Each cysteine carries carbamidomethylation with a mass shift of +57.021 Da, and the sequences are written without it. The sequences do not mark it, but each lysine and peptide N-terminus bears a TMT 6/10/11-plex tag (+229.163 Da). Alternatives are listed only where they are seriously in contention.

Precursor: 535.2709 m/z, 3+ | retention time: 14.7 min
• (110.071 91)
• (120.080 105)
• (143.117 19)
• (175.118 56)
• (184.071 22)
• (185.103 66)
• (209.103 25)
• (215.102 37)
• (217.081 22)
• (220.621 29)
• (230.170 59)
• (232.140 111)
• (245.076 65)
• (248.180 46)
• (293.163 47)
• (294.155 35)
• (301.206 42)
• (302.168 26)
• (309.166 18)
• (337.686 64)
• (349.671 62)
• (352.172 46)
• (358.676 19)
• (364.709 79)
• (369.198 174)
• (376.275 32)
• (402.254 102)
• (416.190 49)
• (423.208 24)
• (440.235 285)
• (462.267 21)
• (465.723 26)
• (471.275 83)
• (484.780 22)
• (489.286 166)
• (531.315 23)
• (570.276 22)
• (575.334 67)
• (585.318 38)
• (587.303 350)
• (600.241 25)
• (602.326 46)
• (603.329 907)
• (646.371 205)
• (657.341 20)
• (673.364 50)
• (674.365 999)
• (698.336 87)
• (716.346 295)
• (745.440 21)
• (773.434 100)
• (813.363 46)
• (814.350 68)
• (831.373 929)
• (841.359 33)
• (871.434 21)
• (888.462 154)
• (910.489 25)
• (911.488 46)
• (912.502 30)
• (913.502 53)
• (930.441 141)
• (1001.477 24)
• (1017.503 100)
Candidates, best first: {"ATSNAVDEFAHGR": "firm, 99%"}
Modifications: only the fixed ones
Elemental formula: C65[13C]4H107N20[15N]O23
Intensity explained: 90%
Bonds covered: 12 of 12
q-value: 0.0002
Source protein: Fatty acid synthase subunit alpha (CTHT_0037740, G0S866)
Observed mass: 1602.791 Da
Peak labels:
• (110.071 91) (imm. H)
• (120.080 105) (imm. F)
• (143.117 19) (n/a)
• (175.118 56) (y(1))
• (184.071 22) (n/a)
• (185.103 66) (y(3)^2+)
• (209.103 25) (int. AH)
• (215.102 37) (int. VD)
• (217.081 22) (int. DE-CO)
• (220.621 29) (y(4)^2+)
• (230.170 59) (tag ion)
• (232.140 111) (y(2))
• (245.076 65) (int. DE)
• (248.180 46) (n/a)
• (293.163 47) (n/a)
• (294.155 35) (y(5)^2+)
• (301.206 42) (b(1))
• (302.168 26) (n/a)
• (309.166 18) (n/a)
• (337.686 64) (n/a)
• (349.671 62) (y(6)-H2O^2+)
• (352.172 46) (y(3)-NH3)
• (358.676 19) (y(6)^2+)
• (364.709 79) (n/a)
• (369.198 174) (y(3))
• (376.275 32) (n/a)
• (402.254 102) (b(2))
• (416.190 49) (y(7)^2+)
• (423.208 24) (y(4)-NH3)
• (440.235 285) (y(4))
• (462.267 21) (n/a)
• (465.723 26) (y(8)^2+)
• (471.275 83) (b(3)-H2O)
• (484.780 22) (n/a)
• (489.286 166) (b(3))
• (531.315 23) (n/a)
• (570.276 22) (y(5)-NH3)
• (575.334 67) (a(4))
• (585.318 38) (b(4)-H2O)
• (587.303 350) (y(5))
• (600.241 25) (n/a)
• (602.326 46) (n/a)
• (603.329 907) (b(4))
• (646.371 205) (a(5))
• (657.341 20) (b(5)-NH3)
• (673.364 50) (n/a)
• (674.365 999) (b(5))
• (698.336 87) (y(6)-H2O)
• (716.346 295) (y(6))
• (745.440 21) (a(6))
• (773.434 100) (b(6))
• (813.363 46) (y(7)-H2O)
• (814.350 68) (y(7)-NH3)
• (831.373 929) (y(7))
• (841.359 33) (n/a)
• (871.434 21) (b(7)-NH3)
• (888.462 154) (b(7))
• (910.489 25) (n/a)
• (911.488 46) (n/a)
• (912.502 30) (n/a)
• (913.502 53) (n/a)
• (930.441 141) (y(8))
• (1001.477 24) (y(9))
• (1017.503 100) (b(8))

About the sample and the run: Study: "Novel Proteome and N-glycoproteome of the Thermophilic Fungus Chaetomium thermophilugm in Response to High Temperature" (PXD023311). The sample was sourced from Thermochaetoides thermophila. Sample conditions: strain: CGMCC 3.17990; material: mycelium; medium: CCM medium; time: 3 days growth; temperature: 30, 50 and 55 °C mixed in one TMT set; fraction: 9. The protease used was trypsin. Spectra from Q Exactive Plus, fragmentation method HCD.